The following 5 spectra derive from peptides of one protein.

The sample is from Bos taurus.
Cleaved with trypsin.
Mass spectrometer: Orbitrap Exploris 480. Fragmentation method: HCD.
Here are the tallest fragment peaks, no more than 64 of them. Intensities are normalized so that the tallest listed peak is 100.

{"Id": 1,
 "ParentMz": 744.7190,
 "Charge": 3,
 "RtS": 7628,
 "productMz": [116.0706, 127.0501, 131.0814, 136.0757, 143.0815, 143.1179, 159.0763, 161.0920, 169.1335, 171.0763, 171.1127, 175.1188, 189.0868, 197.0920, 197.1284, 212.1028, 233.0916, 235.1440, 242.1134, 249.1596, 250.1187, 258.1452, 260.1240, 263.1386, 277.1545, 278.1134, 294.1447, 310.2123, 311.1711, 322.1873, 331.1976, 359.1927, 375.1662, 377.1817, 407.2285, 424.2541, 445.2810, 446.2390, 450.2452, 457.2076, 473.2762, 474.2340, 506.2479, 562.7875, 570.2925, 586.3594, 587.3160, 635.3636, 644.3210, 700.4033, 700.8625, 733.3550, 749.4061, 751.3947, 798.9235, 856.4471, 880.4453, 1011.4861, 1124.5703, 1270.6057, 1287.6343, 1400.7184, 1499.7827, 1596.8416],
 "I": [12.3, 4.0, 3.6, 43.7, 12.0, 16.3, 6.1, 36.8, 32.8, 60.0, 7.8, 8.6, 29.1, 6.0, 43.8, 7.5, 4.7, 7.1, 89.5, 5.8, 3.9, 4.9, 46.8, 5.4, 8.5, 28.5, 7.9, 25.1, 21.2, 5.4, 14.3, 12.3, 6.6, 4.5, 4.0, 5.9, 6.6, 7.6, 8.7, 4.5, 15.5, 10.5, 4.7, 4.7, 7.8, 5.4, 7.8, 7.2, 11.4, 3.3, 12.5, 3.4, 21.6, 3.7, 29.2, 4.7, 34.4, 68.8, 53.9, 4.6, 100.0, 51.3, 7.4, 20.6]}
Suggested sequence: TSAVYNPVIYIMMNK[Carbamidomethyl]QFR
Certainty: very likely, 90%
Interpreted peaks: 175.1188 -> y1, 322.1873 -> y2, 450.2452 -> y3, 635.3636 -> y4, 749.4061 -> y5, 880.4453 -> y6, 1011.4861 -> y7, 506.2479 -> y7^2+, 1124.5703 -> y8, 562.7875 -> y8^2+, 1287.6343 -> y9, 644.3210 -> y9^2+, 1400.7184 -> y10, 700.8625 -> y10^2+, 1499.7827 -> y11, 1596.8416 -> y12, 798.9235 -> y12^2+, 189.0868 -> b2, 260.1240 -> b3, 359.1927 -> b4, 733.3550 -> b7, 1270.6057 -> y9-NH3, 171.0763 -> b2-H2O, 242.1134 -> b3-H2O, 161.0920 -> a2, 331.1976 -> a4, 131.0814 -> int(SA-CO), 143.1179 -> int(AV-CO), 159.0763 -> int(SA), 169.1335 -> int(PV-CO), 171.1127 -> int(AV), 197.1284 -> int(PV), 212.1028 -> int(NP), 235.1440 -> int(VY-CO), 249.1596 -> int(IY-CO), 250.1187 -> int(YN-CO), 258.1452 -> int(SAV), 263.1386 -> int(VY), 277.1545 -> int(IY), 278.1134 -> int(YN), 310.2123 -> int(PVI), 311.1711 -> int(NPV), 375.1662 -> int(YNP), 377.1817 -> int(VYN), 424.2541 -> int(NPVI), 473.2762 -> int(PVIY), 474.2340 -> int(VYNP), 586.3594 -> int(PVIYI), 136.0757 -> Y immonium

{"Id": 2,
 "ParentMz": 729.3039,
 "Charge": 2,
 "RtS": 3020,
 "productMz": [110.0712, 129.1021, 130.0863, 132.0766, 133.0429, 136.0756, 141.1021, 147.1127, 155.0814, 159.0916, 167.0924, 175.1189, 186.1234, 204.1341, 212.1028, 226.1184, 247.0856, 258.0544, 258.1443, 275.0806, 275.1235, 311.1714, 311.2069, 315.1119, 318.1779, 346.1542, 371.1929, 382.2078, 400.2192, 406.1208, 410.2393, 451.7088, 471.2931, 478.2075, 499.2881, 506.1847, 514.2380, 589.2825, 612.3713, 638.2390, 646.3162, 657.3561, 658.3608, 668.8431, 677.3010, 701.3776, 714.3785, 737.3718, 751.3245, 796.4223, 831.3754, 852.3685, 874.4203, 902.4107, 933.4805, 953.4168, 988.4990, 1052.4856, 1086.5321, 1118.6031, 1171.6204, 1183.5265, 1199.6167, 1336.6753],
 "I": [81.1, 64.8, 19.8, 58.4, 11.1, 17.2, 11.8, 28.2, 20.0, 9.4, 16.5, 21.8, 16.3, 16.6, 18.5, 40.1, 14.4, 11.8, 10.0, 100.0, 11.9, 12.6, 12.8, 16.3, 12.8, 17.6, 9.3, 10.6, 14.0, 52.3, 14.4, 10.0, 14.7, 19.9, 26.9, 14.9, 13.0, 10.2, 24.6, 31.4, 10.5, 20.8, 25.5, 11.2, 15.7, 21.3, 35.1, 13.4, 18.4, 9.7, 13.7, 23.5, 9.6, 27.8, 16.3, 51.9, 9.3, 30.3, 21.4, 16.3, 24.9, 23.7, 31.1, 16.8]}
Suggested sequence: NC[Carbamidomethyl]MVTTLC[Carbamidomethyl]C[Carbamidomethyl]GKN
Certainty: near certain, 99%
Interpreted peaks: 318.1779 -> y3, 478.2075 -> y4, 638.2390 -> y5, 751.3245 -> y6, 852.3685 -> y7, 953.4168 -> y8, 1052.4856 -> y9, 1183.5265 -> y10, 275.0806 -> b2, 406.1208 -> b3, 258.0544 -> b2-NH3, 247.0856 -> a2, 346.1542 -> int(C[Carbamidomethyl]GK), 506.1847 -> int(C[Carbamidomethyl]C[Carbamidomethyl]GK), 133.0429 -> C(cam) immonium

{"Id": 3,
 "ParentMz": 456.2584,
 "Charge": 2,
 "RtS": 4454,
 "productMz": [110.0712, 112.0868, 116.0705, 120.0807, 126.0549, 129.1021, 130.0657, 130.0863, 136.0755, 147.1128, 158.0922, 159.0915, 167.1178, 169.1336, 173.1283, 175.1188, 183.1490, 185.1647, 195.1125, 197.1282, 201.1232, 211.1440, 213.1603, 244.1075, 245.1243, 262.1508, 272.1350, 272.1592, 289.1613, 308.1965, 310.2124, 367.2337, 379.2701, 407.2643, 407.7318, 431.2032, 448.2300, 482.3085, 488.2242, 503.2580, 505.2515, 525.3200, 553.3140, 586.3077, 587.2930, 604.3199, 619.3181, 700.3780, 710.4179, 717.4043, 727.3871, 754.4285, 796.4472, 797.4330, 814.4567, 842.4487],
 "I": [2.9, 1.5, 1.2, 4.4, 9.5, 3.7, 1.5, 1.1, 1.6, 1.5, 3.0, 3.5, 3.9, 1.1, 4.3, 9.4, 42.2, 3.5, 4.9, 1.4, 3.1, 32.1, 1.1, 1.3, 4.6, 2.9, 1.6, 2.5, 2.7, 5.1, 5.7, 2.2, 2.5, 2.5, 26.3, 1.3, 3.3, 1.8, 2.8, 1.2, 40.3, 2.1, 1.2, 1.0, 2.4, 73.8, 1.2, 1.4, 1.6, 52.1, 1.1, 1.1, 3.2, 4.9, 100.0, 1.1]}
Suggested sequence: PPLVGWSR
Certainty: near certain, 99%
Interpreted peaks: 175.1188 -> y1, 262.1508 -> y2, 448.2300 -> y3, 505.2515 -> y4, 604.3199 -> y5, 717.4043 -> y6, 814.4567 -> y7, 407.7318 -> y7^2+, 195.1125 -> b2, 308.1965 -> b3, 407.2643 -> b4, 158.0922 -> y1-NH3, 245.1243 -> y2-NH3, 431.2032 -> y3-NH3, 488.2242 -> y4-NH3, 586.3077 -> y5-H2O, 587.2930 -> y5-NH3, 700.3780 -> y6-NH3, 796.4472 -> y7-H2O, 797.4330 -> y7-NH3, 167.1178 -> a2, 379.2701 -> a4, 183.1490 -> int(PL-CO), 185.1647 -> int(LV-CO), 211.1440 -> int(PL), 213.1603 -> int(LV), 244.1075 -> int(GW), 310.2124 -> int(PLV), 367.2337 -> int(PLVG), 553.3140 -> int(PLVGW), 112.0868 -> R-NH3 immonium, 159.0915 -> W immonium

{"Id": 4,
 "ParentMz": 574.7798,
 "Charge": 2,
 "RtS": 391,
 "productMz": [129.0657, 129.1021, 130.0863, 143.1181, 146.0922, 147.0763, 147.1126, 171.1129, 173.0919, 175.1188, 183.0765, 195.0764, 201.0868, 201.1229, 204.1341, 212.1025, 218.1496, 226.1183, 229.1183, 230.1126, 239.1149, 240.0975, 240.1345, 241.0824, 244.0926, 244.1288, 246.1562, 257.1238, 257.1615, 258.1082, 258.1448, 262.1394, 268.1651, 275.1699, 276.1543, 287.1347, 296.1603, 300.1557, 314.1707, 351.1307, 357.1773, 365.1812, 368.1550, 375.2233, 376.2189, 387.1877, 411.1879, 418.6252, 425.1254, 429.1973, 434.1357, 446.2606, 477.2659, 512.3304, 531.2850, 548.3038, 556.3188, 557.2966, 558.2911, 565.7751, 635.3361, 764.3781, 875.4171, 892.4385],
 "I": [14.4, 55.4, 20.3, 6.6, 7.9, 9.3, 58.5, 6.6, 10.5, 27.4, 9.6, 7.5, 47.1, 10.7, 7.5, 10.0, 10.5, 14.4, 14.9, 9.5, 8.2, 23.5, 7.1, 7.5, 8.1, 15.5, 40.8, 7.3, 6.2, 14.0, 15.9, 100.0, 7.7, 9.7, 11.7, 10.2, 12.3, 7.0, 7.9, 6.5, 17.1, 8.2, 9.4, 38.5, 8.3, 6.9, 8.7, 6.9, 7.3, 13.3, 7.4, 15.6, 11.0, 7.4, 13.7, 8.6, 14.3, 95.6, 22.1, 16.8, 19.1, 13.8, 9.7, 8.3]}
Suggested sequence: QQQESATTQK
Certainty: near certain, 99%
Interpreted peaks: 147.1126 -> y1, 275.1699 -> y2, 376.2189 -> y3, 477.2659 -> y4, 548.3038 -> y5, 635.3361 -> y6, 764.3781 -> y7, 892.4385 -> y8, 257.1238 -> b2, 129.1021 -> y1-H2O, 130.0863 -> y1-NH3, 257.1615 -> y2-H2O, 258.1448 -> y2-NH3, 875.4171 -> y8-NH3, 239.1149 -> b2-H2O, 240.0975 -> b2-NH3, 368.1550 -> b3-NH3, 565.7751 -> p-H2O^2+

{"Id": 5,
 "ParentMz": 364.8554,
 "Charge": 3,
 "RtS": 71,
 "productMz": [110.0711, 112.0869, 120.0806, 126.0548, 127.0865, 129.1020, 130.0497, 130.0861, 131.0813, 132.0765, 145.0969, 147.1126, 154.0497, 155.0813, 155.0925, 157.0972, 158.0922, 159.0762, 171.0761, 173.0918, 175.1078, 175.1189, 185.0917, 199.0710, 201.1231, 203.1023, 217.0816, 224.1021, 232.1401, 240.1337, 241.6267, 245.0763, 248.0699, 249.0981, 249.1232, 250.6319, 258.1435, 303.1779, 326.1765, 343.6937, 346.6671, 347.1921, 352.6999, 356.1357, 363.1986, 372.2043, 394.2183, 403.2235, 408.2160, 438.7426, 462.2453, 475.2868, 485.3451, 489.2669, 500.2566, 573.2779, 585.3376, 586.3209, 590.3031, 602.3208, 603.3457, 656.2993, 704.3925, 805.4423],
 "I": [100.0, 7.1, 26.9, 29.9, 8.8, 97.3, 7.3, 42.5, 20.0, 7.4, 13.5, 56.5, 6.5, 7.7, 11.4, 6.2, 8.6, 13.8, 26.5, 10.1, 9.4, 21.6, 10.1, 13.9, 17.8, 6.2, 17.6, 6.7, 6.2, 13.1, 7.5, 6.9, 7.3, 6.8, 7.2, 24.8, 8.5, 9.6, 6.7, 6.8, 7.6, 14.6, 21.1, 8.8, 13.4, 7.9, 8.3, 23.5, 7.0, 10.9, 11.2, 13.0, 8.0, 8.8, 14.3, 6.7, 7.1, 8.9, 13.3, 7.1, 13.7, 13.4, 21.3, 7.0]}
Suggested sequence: ESATTQKAEK
Certainty: near certain, 99%
Interpreted peaks: 147.1126 -> y1, 347.1921 -> y3, 475.2868 -> y4, 603.3457 -> y5, 704.3925 -> y6, 352.6999 -> y6^2+, 805.4423 -> y7, 403.2235 -> y7^2+, 438.7426 -> y8^2+, 217.0816 -> b2, 129.1020 -> y1-H2O, 130.0861 -> y1-NH3, 258.1435 -> y2-H2O, 585.3376 -> y5-H2O, 586.3209 -> y5-NH3, 343.6937 -> y6-H2O^2+, 394.2183 -> y7-H2O^2+, 199.0710 -> b2-H2O

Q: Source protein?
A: Rhodopsin (RHO, P02699).

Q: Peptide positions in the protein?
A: PPLVGWSR (170-177), QQQESATTQK (236-245), ESATTQKAEK (239-248), TSAVYNPVIYIMMNKQFR (297-314), NCMVTTLCCGKN (315-326).

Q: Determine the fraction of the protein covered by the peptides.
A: The coverage comes to 51 of 348 residues, or 15%.